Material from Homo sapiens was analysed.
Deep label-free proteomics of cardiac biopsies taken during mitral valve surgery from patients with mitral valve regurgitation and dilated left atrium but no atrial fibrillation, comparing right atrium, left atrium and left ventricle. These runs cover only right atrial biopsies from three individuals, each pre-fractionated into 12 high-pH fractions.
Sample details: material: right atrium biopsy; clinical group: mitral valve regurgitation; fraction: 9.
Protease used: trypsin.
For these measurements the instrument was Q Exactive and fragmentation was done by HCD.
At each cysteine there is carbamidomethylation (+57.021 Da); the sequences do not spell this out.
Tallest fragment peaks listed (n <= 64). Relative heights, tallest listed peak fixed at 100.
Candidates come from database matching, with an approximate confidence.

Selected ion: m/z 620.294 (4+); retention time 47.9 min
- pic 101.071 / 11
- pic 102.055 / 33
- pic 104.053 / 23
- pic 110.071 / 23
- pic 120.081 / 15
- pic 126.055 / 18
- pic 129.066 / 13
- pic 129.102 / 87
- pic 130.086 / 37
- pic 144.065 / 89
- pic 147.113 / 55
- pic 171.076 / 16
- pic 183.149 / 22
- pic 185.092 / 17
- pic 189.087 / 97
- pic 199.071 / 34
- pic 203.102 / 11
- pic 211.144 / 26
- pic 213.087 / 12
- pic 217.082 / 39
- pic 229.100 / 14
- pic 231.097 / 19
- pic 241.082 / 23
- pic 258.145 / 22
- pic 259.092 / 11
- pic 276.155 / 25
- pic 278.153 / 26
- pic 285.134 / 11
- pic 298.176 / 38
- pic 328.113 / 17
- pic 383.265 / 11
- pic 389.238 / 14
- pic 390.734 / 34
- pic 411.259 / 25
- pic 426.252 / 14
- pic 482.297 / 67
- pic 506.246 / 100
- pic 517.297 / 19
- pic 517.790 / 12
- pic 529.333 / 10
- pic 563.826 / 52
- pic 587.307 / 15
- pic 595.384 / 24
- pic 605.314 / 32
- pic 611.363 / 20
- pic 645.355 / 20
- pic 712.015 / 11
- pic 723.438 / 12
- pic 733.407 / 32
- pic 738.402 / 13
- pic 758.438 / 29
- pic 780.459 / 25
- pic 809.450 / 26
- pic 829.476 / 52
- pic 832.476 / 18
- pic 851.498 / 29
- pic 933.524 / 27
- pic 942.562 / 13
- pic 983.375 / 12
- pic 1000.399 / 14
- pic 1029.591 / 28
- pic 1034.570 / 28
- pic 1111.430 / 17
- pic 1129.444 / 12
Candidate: DTEEEDFHVDQVTTVKVPMMK, very strong, 99%
Mods: none
Intensity explained: 44%
Cleavages seen: 11 of 20
Source protein: Alpha-1-antitrypsin (SERPINA1, P01009)
Position in protein: 226-246
Measured neutral mass: 2477.147 Da
Residues whose order the peaks leave open: D1-T2, E3-D6, F7-H8, V9-V12, P18-M19
Peaks accounted for:
* 101.071 = immonium Q
* 102.055 = immonium E
* 104.053 = immonium M
* 110.071 = immonium H
* 120.081 = immonium F
* 129.102 = y1-H2O
* 130.086 = y1-NH3
* 147.113 = y1
* 189.087 = a2
* 199.071 = b2-H2O
* 217.082 = b2
* 278.153 = y2
* 328.113 = b3-H2O
* 506.246 = y4
* 517.790 = y9^2+
* 587.307 = y15^3+
* 605.314 = y5
* 733.407 = y6
* 738.402 = y13^2+
* 832.476 = y7
* 933.524 = y8
* 1034.570 = y9